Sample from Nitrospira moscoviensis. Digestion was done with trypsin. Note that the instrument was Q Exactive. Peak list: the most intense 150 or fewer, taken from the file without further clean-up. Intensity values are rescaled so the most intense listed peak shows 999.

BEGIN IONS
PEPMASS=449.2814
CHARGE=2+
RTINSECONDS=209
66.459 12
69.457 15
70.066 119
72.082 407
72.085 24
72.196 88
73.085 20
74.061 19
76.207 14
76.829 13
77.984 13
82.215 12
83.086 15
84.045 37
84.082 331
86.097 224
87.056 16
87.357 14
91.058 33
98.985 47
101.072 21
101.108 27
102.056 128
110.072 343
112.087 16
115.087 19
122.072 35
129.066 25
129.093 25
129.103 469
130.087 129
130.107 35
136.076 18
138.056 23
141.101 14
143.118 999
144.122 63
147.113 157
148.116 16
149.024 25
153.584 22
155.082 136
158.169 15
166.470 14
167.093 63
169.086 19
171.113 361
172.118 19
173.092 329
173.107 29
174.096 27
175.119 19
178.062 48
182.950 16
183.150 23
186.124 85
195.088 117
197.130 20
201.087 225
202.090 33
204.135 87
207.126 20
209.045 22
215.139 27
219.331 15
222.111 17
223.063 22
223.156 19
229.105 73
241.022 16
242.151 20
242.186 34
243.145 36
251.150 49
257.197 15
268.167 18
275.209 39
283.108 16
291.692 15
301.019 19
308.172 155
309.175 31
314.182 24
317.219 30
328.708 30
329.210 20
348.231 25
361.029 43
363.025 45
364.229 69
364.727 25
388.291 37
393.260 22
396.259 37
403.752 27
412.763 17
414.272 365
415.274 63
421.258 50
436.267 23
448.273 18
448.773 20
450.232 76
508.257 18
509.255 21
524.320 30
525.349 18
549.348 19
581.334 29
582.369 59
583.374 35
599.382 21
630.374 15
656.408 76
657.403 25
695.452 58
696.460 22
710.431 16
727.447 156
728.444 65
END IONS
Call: AVAGGKPLGK [99%]
Precursor mass error: +4.3 ppm
Annotation: 143.12 -> a2; 129.10 -> y1-H2O; 72.08 -> immonium V; 414.27 -> y4; 171.11 -> b2; 84.08 -> immonium K-NH3; 86.10 -> immonium L/I; 147.11 -> y1; 727.45 -> y8; 130.09 -> y1-NH3; 70.07 -> immonium P; 204.14 -> y2; 186.12 -> y2-H2O; 656.41 -> y7; 364.23 -> y8++; 728.44 -> y8 isotope; 415.27 -> y4 isotope; 144.12 -> a2 isotope; 582.37 -> y6-NH3; 396.26 -> y4-H2O; 243.15 -> internal-GGK; 583.37 -> y6-NH3 isotope; 130.11 -> y1-H2O isotope; 328.71 -> y7++; 317.22 -> y3; 581.33 -> b7; 101.11 -> immonium K; 129.07 -> internal-AG; 364.73 -> y8++ isotope; 314.18 -> internal-AGGK; 599.38 -> y6; 101.07 -> internal-AG-CO; 242.15 -> b3; 73.09 -> immonium V isotope; 329.21 -> y7++ isotope; 172.12 -> b2 isotope; 268.17 -> internal-PLG; 148.12 -> y1 isotope